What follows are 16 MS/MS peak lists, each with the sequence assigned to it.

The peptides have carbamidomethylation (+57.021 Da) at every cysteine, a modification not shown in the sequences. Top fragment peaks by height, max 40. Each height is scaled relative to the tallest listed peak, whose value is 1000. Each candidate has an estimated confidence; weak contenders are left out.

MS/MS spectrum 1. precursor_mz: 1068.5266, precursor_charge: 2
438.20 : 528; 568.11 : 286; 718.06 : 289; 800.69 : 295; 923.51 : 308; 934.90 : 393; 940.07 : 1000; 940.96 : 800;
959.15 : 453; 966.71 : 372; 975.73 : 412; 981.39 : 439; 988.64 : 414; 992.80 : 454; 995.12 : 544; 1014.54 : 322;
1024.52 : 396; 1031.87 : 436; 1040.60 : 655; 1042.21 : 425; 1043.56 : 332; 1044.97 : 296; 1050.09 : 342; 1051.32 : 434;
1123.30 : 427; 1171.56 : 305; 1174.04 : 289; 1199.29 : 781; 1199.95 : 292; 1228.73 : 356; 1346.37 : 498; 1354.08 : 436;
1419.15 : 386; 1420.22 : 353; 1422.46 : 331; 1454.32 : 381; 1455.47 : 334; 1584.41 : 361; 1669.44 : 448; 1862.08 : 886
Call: GKAPITQQLADESDEDYKK
Est. probability: 0.99
Calculated monoisotopic mass: 2135.0382 Da | Precursor mass error: +0.2 ppm | Cleavages seen: 7 of 18 | Protein match: NAD-dependent epimerase/dehydratase domain-containing protein (KP509_11G048000, A0A8T2TU57) | Species: Ceratopteris richardii
Fragment ions: 438.20 [y3] | 568.11 [b6] | 975.73 [y17²⁺] | 1123.30 [b11] | 1199.29 [y10] | 1454.32 [b14] | 1455.47 [b14 M+1] | 1669.44 [y14]

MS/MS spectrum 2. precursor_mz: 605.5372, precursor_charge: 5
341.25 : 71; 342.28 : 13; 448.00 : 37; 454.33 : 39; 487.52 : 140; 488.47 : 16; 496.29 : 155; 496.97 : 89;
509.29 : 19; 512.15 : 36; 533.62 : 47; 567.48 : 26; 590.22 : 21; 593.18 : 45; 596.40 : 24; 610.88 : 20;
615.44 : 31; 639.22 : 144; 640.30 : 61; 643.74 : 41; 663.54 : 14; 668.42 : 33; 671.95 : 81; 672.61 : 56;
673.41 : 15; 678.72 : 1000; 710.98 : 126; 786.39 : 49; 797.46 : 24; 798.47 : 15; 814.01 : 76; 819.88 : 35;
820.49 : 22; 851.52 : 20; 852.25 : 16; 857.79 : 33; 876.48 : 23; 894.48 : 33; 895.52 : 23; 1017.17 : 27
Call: EGRPIEKPIYNHVTGLLDPPETILPPK
Est. probability: 0.90
Calculated monoisotopic mass: 3022.6492 Da | Precursor mass error: +0.2 ppm | Cleavages seen: 7 of 26 | Protein match: Phosphoribulokinase (KP509_37G044300, A0A8T2Q8H4) | Species: Ceratopteris richardii
Fragment ions: 341.25 [y3] | 454.33 [y4] | 487.52 [y9-H2O²⁺] | 496.29 [y9²⁺] | 567.48 [y5] | 668.42 [y6] | 678.72 [b18³⁺] | 710.98 [b19³⁺] | 797.46 [y7] | 798.47 [y7 M+1] | 876.48 [y8-H2O] | 1017.17 [b18²⁺]

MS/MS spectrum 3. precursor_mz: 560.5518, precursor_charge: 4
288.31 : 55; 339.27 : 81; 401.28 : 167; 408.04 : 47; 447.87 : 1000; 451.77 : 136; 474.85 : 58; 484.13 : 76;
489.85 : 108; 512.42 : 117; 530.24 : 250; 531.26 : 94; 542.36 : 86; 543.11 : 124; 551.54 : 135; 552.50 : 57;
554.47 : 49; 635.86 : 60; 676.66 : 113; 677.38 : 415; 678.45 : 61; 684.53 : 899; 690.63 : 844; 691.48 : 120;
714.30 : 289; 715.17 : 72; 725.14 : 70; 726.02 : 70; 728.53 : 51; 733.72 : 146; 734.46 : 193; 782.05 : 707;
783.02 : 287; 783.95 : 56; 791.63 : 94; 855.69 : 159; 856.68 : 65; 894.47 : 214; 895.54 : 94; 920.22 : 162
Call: VAGAHFFSPAHVMPLFEIIR
Est. probability: 0.99
Calculated monoisotopic mass: 2238.1772 Da | Precursor mass error: +0.4 ppm | Cleavages seen: 7 of 19 | Protein match: 3-hydroxyacyl-CoA dehydrogenase (KP509_02G107100, A0A8T2VD16) | Species: Ceratopteris richardii
Fragment ions: 288.31 [y2] | 339.27 [y5²⁺] | 401.28 [y3] | 451.77 [b13³⁺] | 530.24 [y4] | 531.26 [y4 M+1] | 676.66 [b13²⁺] | 677.38 [y5] | 678.45 [y5 M+1] | 690.63 [y18³⁺] | 714.30 [y19³⁺] | 782.05 [b15²⁺] | 855.69 [b16²⁺] | 920.22 [b17²⁺]

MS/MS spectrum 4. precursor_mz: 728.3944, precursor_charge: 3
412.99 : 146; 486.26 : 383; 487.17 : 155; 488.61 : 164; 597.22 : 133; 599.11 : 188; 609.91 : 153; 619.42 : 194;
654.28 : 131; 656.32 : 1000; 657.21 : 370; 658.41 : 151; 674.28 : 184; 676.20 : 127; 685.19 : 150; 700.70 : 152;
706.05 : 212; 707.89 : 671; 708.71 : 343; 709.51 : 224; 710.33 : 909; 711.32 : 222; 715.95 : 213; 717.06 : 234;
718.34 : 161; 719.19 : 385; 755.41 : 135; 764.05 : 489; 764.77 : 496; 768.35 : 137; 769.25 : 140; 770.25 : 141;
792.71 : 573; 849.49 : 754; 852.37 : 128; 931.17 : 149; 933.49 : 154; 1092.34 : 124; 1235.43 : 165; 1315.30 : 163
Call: LFLPDADGNSADVVLGLPTLR
Est. probability: 0.90
Calculated monoisotopic mass: 2182.1634 Da | Precursor mass error: -0.9 ppm | Cleavages seen: 6 of 20 | Protein match: Aldose 1-epimerase (KP509_35G044900, A0A8T2QEY3) | Species: Ceratopteris richardii
Fragment ions: 486.26 [y4] | 487.17 [y4 M+1] | 599.11 [y5] | 656.32 [y6] | 707.89 [b14²⁺] | 764.05 [y15²⁺] | 764.77 [b15²⁺] | 769.25 [y7] | 792.71 [b16²⁺] | 849.49 [b17²⁺] | 1315.30 [b13]

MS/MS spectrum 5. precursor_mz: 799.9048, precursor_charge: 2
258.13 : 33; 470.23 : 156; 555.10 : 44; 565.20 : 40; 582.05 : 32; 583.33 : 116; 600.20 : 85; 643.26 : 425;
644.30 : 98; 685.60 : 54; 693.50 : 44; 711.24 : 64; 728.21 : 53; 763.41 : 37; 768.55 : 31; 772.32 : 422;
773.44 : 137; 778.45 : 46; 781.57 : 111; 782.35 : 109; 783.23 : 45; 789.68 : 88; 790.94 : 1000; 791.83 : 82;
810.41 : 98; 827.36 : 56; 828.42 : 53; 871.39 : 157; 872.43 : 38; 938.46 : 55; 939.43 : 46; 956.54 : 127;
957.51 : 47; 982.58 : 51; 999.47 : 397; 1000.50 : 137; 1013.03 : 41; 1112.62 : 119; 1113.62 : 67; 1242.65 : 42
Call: QTQEIQVEPIEER
Est. probability: 0.99
Calculated monoisotopic mass: 1597.7948 Da | Precursor mass error: +0.2 ppm | Cleavages seen: 5 of 12 | Protein match: Phosphatidylethanolamine-binding protein (KP509_02G097300, A0A8T2VH50) | Species: Ceratopteris richardii
Fragment ions: 470.23 [b4-NH3] | 583.33 [b5-NH3] | 600.20 [b5] | 643.26 [y5] | 644.30 [y5 M+1] | 711.24 [b6-NH3] | 728.21 [b6] | 772.32 [y6] | 773.44 [y6 M+1] | 790.94 [precursor-H2O²⁺] | 810.41 [b7-NH3] | 827.36 [b7] | 871.39 [y7] | 872.43 [y7 M+1] | 938.46 [b8-H2O] | 956.54 [b8] | 957.51 [b8 M+1] | 999.47 [y8] | 1000.50 [y8 M+1] | 1112.62 [y9] | 1113.62 [y9 M+1]

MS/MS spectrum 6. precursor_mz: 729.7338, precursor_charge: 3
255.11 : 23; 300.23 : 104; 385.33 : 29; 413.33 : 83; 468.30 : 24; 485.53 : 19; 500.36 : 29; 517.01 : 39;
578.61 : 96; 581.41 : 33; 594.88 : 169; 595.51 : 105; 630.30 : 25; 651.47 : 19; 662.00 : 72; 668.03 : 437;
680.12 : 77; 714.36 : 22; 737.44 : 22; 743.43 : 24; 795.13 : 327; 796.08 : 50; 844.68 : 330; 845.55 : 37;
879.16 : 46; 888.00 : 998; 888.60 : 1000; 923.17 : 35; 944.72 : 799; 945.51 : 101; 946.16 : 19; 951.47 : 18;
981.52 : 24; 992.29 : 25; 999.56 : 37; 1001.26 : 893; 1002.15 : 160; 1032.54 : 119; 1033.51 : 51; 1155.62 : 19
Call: SVLISVDDGIRPETSLASLSK
Est. probability: 0.99
Calculated monoisotopic mass: 2186.1794 Da | Precursor mass error: +0.1 ppm | Cleavages seen: 10 of 20 | Protein match: acetyl-CoA C-acyltransferase (KP509_09G065900, A0A8T2U218) | Species: Ceratopteris richardii
Fragment ions: 300.23 [b3] | 385.33 [a4] | 413.33 [b4] | 468.30 [y9²⁺] | 517.01 [y10²⁺] | 578.61 [b11²⁺] | 581.41 [b6-H2O] | 594.88 [y11²⁺] | 630.30 [y18³⁺] | 668.03 [y19³⁺] | 680.12 [y13²⁺] | 714.36 [b7] | 737.44 [y14²⁺] | 795.13 [y15²⁺] | 844.68 [y16²⁺] | 879.16 [y17-H2O²⁺] | 888.00 [y17²⁺] | 944.72 [y18²⁺] | 981.52 [b10-H2O] | 992.29 [y19-H2O²⁺] | 999.56 [b10] | 1001.26 [y19²⁺] | 1032.54 [y10] | 1033.51 [y10 M+1] | 1155.62 [b11]

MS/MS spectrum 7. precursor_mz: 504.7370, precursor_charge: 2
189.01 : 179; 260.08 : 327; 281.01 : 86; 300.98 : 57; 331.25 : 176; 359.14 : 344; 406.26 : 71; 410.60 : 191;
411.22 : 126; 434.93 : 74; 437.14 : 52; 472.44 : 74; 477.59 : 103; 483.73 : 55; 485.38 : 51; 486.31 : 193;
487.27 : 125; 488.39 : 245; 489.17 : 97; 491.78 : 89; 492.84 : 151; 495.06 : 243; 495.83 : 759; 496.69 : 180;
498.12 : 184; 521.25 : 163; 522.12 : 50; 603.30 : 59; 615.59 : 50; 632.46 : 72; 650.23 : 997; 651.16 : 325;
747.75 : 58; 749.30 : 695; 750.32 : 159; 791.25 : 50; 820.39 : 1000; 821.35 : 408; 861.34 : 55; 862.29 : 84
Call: GMAVEDSTAK
Est. probability: 0.99
Calculated monoisotopic mass: 1007.4594 Da | Precursor mass error: +0.1 ppm | Cleavages seen: 7 of 9
Fragment ions: 189.01 [b2] | 260.08 [b3] | 331.25 [a4] | 359.14 [b4] | 406.26 [y4] | 410.60 [y8²⁺] | 495.83 [precursor-H2O²⁺] | 521.25 [y5] | 522.12 [y5 M+1] | 603.30 [b6] | 650.23 [y6] | 651.16 [y6 M+1] | 749.30 [y7] | 750.32 [y7 M+1] | 791.25 [b8] | 820.39 [y8] | 821.35 [y8 M+1] | 862.29 [b9]

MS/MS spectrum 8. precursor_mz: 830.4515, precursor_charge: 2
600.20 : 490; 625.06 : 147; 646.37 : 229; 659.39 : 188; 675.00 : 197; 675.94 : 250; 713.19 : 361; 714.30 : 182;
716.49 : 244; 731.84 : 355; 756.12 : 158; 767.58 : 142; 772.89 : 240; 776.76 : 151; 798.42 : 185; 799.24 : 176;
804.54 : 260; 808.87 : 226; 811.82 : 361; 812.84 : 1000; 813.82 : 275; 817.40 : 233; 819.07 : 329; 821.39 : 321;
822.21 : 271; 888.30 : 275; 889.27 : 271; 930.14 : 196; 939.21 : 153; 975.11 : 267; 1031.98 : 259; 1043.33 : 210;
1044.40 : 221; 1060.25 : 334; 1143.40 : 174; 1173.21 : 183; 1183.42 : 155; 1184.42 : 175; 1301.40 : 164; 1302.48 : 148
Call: IDYTNNLLILQDPK
Est. probability: 0.90
Calculated monoisotopic mass: 1658.8879 Da | Precursor mass error: +0.3 ppm | Cleavages seen: 5 of 13 | Protein match: Wall-associated receptor kinase galacturonan-binding domain-containing protein (KP509_34G058500, A0A8T2QLT5) | Species: Ceratopteris richardii
Fragment ions: 600.20 [y5] | 713.19 [y6] | 714.30 [y6 M+1] | 716.49 [y12²⁺] | 821.39 [precursor-H2O²⁺] | 939.21 [y8] | 1043.33 [b9-NH3] | 1060.25 [b9] | 1301.40 [b11] | 1302.48 [b11 M+1]

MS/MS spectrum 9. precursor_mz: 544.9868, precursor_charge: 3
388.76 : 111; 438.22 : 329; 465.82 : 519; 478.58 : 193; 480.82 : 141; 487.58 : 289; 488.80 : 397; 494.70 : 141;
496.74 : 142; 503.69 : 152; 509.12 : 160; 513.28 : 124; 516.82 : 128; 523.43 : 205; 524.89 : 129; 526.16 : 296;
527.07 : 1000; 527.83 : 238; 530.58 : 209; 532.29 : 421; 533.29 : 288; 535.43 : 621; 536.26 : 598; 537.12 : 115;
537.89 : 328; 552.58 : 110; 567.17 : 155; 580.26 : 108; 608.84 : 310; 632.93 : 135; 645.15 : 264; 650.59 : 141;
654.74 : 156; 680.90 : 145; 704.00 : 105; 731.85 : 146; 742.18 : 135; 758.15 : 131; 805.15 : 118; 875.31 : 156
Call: FLHVPPLAIDLIER
Est. probability: 0.90
Calculated monoisotopic mass: 1631.9399 Da | Precursor mass error: -0.8 ppm | Cleavages seen: 3 of 13 | Protein match: Protein kinase domain-containing protein (KP509_03G031600, A0A8T2VA81) | Species: Ceratopteris richardii
Fragment ions: 438.22 [b8²⁺] | 494.70 [b9²⁺] | 608.84 [b11²⁺] | 645.15 [y5] | 758.15 [y6] | 875.31 [b8]

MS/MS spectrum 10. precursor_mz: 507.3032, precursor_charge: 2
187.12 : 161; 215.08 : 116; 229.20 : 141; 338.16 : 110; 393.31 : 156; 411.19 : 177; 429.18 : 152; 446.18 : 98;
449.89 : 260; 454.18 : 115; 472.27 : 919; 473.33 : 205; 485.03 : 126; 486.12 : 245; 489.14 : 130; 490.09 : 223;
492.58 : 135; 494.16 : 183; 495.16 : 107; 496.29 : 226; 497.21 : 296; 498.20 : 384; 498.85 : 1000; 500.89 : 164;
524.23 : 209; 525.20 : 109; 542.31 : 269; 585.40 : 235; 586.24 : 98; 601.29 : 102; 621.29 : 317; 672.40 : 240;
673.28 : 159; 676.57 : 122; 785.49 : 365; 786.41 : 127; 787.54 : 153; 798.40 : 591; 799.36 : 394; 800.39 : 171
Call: IDLSIPLSR
Est. probability: 0.99
Calculated monoisotopic mass: 1012.5917 Da | Precursor mass error: +0.1 ppm | Cleavages seen: 4 of 8 | Protein match: Enoyl reductase (ER) domain-containing protein (KP509_26G030300, A0A8T2RLA7) | Species: Ceratopteris richardii
Fragment ions: 229.20 [b2] | 393.31 [y7²⁺] | 411.19 [b4-H2O] | 429.18 [b4] | 472.27 [y4] | 473.33 [y4 M+1] | 498.20 [precursor-H2O²⁺] | 524.23 [b5-H2O] | 542.31 [b5] | 585.40 [y5] | 586.24 [y5 M+1] | 621.29 [b6-H2O] | 672.40 [y6] | 785.49 [y7] | 786.41 [y7 M+1]

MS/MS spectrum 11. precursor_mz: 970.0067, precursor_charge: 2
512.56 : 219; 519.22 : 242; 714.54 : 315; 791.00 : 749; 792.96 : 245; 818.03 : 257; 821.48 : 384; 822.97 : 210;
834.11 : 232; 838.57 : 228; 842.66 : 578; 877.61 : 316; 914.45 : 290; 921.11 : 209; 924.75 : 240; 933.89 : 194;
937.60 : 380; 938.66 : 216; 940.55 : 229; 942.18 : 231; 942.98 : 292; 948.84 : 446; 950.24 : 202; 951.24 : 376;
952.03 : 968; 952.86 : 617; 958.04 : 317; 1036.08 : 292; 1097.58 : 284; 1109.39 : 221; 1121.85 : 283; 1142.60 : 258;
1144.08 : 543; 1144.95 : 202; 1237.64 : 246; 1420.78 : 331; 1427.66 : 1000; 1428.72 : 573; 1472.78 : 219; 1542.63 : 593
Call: LAIVDPTSGDQPLLNEEK
Est. probability: 0.90
Calculated monoisotopic mass: 1937.9946 Da | Precursor mass error: +2.2 ppm | Cleavages seen: 6 of 17 | Protein match: Asparagine synthetase [glutamine-hydrolyzing] (KP509_19G041800, A0A8T2SNX0) | Species: Ceratopteris richardii
Fragment ions: 519.22 [y4] | 714.54 [y13²⁺] | 821.48 [y15²⁺] | 842.66 [y7] | 1097.58 [b11] | 1142.60 [y10] | 1420.78 [b14] | 1427.66 [y13] | 1428.72 [y13 M+1] | 1542.63 [y14]

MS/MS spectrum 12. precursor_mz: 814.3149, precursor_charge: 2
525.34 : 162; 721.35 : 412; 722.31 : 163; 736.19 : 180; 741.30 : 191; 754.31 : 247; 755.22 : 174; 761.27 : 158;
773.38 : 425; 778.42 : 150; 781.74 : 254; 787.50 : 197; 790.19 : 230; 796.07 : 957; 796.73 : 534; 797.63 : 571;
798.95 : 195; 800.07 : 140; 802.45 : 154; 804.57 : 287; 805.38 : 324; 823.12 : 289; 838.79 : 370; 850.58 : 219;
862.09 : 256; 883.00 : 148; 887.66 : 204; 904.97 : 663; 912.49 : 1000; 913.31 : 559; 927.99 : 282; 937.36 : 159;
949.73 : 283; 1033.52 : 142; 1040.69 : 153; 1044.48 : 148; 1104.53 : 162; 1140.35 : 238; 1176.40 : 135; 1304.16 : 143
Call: DEENTDGLDDFDDK
Est. probability: 0.90
Calculated monoisotopic mass: 1626.6169 Da | Precursor mass error: -1.0 ppm | Cleavages seen: 4 of 13 | Protein match: non-specific serine/threonine protein kinase (KP509_24G066200, A0A8T2RY73) | Species: Ceratopteris richardii
Fragment ions: 736.19 [y6-H2O] | 754.31 [y6] | 761.27 [b7] | 805.38 [precursor-H2O²⁺] | 1104.53 [b10] | 1140.35 [y10]

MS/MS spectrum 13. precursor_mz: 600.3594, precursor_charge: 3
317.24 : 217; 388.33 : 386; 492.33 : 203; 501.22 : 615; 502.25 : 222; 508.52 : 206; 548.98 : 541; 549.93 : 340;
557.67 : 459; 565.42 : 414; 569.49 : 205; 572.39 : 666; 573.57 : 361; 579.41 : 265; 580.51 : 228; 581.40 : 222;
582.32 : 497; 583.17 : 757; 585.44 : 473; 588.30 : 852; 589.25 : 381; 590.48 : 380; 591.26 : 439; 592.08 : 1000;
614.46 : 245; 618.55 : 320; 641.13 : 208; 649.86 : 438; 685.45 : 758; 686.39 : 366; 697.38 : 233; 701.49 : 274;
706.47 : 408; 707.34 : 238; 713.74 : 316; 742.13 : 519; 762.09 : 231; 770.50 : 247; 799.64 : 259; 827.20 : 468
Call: KLSEGSVQATLLALAGLK
Est. probability: 0.90
Calculated monoisotopic mass: 1798.0564 Da | Precursor mass error: -0.0 ppm | Cleavages seen: 7 of 17 | Protein match: Porphobilinogen deaminase, chloroplastic (KP509_01G124300, A0A8T2VH54) | Species: Ceratopteris richardii
Fragment ions: 317.24 [y3] | 388.33 [y4] | 492.33 [b10-H2O²⁺] | 501.22 [y5 or b10²⁺] | 557.67 [b11²⁺] | 572.39 [y6] | 614.46 [b12²⁺] | 641.13 [b13-H2O²⁺] | 649.86 [b13²⁺] | 685.45 [y7] | 686.39 [y7 M+1] | 697.38 [b14-H2O²⁺] | 701.49 [b7] | 706.47 [b14²⁺] | 742.13 [b15²⁺] | 770.50 [b16²⁺ or y16-H2O²⁺] | 827.20 [b17²⁺]

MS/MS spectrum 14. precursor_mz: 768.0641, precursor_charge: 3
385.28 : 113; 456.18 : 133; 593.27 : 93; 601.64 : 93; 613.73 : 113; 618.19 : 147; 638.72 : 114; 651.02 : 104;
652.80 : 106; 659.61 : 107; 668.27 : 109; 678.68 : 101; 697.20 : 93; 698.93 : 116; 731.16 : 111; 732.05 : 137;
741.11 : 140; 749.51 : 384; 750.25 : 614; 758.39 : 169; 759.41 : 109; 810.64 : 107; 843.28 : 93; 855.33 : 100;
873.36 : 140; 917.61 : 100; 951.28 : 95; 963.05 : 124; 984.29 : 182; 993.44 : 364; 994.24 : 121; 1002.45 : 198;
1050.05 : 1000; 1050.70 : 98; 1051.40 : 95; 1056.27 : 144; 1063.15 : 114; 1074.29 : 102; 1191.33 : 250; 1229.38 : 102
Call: SQSDTVVEGVNIAEDVTQLIGK
Est. probability: 0.90
Calculated monoisotopic mass: 2301.1700 Da | Precursor mass error: +0.2 ppm | Cleavages seen: 6 of 21 | Protein match: Cysteine synthase (KP509_03G091800, A0A8T2V619) | Species: Ceratopteris richardii
Fragment ions: 618.19 [b6] | 651.02 [y12²⁺ or b13²⁺] | 758.39 [y7] | 843.28 [y16²⁺] | 873.36 [y8] | 993.44 [b19²⁺] | 1002.45 [y9 or b10] | 1050.05 [b20²⁺] | 1229.38 [b12]

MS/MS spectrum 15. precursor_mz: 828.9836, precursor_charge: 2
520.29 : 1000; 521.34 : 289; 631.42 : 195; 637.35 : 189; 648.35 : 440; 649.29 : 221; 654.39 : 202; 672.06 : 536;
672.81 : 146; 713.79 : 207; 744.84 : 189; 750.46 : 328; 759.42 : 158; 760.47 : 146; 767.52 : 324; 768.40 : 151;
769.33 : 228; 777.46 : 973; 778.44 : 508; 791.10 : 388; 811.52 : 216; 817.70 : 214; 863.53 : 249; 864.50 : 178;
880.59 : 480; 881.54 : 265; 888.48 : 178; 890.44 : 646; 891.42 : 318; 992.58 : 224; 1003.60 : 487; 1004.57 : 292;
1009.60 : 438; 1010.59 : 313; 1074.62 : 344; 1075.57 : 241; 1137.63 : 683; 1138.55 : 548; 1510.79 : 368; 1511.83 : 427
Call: LLNELALLEQPYIK
Est. probability: 0.99
Calculated monoisotopic mass: 1655.9498 Da | Precursor mass error: +1.7 ppm | Cleavages seen: 7 of 13 | Protein match: Elongation factor Ts, mitochondrial (EFTS, A0A8T2V4G2) | Species: Ceratopteris richardii
Fragment ions: 520.29 [y4] | 521.34 [y4 M+1] | 631.42 [y5-NH3] | 637.35 [b6-NH3] | 648.35 [y5] | 649.29 [y5 M+1] | 654.39 [b6] | 750.46 [b7-NH3] | 759.42 [y6-H2O] | 767.52 [b7] | 768.40 [b7 M+1] | 777.46 [y6] | 778.44 [y6 M+1] | 863.53 [b8-NH3] | 864.50 [b8-NH3 M+1] | 880.59 [b8] | 881.54 [b8 M+1] | 890.44 [y7] | 891.42 [y7 M+1] | 992.58 [b9-NH3] | 1003.60 [y8] | 1004.57 [y8 M+1] | 1009.60 [b9] | 1010.59 [b9 M+1] | 1074.62 [y9] | 1075.57 [y9 M+1] | 1137.63 [b10] | 1138.55 [b10 M+1] | 1510.79 [b13] | 1511.83 [b13 M+1]

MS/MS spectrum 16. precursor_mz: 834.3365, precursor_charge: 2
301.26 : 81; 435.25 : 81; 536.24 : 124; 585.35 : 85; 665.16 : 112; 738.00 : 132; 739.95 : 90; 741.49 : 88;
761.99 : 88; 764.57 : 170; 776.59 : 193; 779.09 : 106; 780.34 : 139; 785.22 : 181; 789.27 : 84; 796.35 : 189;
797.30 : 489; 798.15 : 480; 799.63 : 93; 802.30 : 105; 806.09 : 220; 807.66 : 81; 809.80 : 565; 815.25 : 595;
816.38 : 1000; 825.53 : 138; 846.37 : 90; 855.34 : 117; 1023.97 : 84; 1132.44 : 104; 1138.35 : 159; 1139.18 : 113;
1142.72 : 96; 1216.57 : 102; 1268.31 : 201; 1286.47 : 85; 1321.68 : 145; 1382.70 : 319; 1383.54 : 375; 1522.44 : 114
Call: WVDEDDENETSSNK
Est. probability: 0.90
Calculated monoisotopic mass: 1666.6595 Da | Precursor mass error: -0.6 ppm | Cleavages seen: 7 of 13 | Protein match: CS domain-containing protein (KP509_31G034300, A0A8T2QYS4) | Species: Ceratopteris richardii
Fragment ions: 435.25 [y4] | 536.24 [y5] | 665.16 [y6] | 741.49 [y13²⁺] | 779.09 [y7] | 825.53 [precursor-H2O²⁺] | 1132.44 [b9] | 1138.35 [y10] | 1139.18 [y10 M+1] | 1382.70 [y12]

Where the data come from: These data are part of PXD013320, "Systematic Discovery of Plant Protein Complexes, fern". The material is from Ceratopteris richardii. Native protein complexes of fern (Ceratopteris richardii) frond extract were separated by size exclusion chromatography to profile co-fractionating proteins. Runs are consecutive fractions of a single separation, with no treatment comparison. For digestion, trypsin was used. Recorded on Orbitrap Fusion. MS2 resolution: low (0.5 m/z tolerance).